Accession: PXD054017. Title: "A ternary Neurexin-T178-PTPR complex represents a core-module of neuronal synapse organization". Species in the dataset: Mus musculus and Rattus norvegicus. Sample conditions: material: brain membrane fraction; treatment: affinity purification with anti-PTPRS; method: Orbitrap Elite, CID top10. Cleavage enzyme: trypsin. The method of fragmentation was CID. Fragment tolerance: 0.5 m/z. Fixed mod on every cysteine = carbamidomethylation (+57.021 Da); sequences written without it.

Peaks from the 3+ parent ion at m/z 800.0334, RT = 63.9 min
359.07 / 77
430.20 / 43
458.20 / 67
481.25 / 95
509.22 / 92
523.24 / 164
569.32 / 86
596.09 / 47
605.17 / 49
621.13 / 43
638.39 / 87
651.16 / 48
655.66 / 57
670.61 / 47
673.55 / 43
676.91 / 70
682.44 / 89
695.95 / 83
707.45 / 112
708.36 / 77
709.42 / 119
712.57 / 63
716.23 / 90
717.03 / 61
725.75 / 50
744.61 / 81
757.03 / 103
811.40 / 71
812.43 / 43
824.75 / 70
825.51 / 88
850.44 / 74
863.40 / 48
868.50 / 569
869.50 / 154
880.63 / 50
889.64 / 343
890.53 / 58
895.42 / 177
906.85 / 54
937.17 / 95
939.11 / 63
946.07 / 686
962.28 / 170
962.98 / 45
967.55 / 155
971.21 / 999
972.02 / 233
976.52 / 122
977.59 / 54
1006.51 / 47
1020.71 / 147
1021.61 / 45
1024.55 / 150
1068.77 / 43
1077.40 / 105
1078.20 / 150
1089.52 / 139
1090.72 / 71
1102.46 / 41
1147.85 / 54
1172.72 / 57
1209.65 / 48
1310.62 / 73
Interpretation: not identified